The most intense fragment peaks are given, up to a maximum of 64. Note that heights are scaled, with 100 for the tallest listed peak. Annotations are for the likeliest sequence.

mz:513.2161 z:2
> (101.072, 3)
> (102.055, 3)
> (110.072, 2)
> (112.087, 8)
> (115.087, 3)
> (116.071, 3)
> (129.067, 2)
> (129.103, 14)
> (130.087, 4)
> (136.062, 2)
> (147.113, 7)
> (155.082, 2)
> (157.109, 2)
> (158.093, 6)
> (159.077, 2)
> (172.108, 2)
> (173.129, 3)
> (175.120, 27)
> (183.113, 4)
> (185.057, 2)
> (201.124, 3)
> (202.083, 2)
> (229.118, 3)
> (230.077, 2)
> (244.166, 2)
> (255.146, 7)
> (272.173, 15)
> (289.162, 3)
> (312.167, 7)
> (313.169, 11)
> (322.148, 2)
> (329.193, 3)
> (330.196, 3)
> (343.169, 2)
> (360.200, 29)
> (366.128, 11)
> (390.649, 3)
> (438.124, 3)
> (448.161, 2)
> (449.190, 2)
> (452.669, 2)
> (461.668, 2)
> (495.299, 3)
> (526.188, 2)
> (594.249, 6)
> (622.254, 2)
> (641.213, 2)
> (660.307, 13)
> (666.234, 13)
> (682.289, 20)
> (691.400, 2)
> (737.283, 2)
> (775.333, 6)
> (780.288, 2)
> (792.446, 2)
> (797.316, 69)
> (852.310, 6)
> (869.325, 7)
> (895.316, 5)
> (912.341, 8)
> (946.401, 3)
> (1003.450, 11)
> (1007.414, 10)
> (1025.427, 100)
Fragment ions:
immonium R-NH3	112.087
y(1)-H2O	157.109
y(1)-NH3	158.093
y(1)	175.120
a(2)	201.124
b(2)	229.118
y(3)	289.162
y(7)-NH3++	322.148
y(4)-NH3	343.169
y(4)	360.200
b(3)	366.128
y(8)-NH3++	390.649
internal-DD(+21.98)AN	438.124
y(9)-NH3++	448.161
y(7)	660.307
b(6)	666.234
y(8)-NH3	780.288
y(8)	797.316
y(9)-NH3	895.316
y(9)	912.341
prec	1025.427
Hits:
1. LDDANDAGGR plus a sodium ion in place of a proton (+21.982 Da), site not determined	90%
Protein: DNA topoisomerase 2-alpha (TOP2A, P11388); Protein positions: 441-450; Protein's organism: Homo sapiens

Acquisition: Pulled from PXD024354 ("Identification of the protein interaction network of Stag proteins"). Species: Homo sapiens. Sample conditions: strain: HCT116 RAD21-mAID-mClover OsTIR1; material: chromatin-bound protein immunoprecipitate. For digestion, trypsin was used. The peptides were measured on Q Exactive. Multiply charged fragments may be listed at their singly charged m/z, since the data were charge-deconvoluted.